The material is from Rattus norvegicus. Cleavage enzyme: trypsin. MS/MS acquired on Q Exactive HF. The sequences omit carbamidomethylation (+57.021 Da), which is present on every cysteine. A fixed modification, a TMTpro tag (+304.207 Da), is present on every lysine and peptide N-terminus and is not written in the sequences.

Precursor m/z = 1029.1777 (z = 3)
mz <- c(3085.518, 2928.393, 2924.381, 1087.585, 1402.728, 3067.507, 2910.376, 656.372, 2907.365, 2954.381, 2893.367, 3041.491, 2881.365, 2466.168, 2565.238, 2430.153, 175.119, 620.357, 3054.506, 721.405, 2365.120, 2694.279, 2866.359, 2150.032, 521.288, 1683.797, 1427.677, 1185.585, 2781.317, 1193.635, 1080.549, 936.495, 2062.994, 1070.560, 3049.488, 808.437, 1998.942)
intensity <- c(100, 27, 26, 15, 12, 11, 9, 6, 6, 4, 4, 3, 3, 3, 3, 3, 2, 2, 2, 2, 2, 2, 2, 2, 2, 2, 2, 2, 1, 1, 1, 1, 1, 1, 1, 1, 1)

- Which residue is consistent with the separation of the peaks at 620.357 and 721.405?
  Taking the difference yields 101.048, in agreement with threonine (T), residue mass 101.048.

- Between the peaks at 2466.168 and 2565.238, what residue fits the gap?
  With a residue mass of 99.068, valine (V) matches the gap of 99.070.

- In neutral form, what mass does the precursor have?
  Neutral mass: 3084.511 Da; formula: (m/z − 1.00728) × 3.

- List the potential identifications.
  SEVTSQSGLSNSSDSLDSSTRPPSVTR
Estimated probability: 0.99

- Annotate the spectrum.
  y1 (175.119); b2 (521.288); b3 (620.357); y6 (656.372); b4 (721.405); b5 (808.437); b6 (936.495); y10-NH3 (1070.560); b8 (1080.549); y10 (1087.585); y11-NH3 (1185.585); b9 (1193.635); y13 (1402.728); b14 (1683.797); b17 (1998.942); y20 (2062.994); y21 (2150.032); y23 (2365.120); b21 (2430.153); y24 (2466.168); y25 (2565.238); y26 (2694.279); precursor (3085.518)

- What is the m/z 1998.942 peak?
  For m/z 1998.942, the assignment is b17: the first 17 residues (SEVTSQSGLSNSSDSLD), charge 1+.

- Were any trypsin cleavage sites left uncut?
  No missed sites.

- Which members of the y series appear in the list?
  y1, y6, y10, y13, y20, y21, y23, y24, y25 and y26.

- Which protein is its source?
  Disks large-associated protein 4 (Dlgap4, P97839), residues 597 to 623.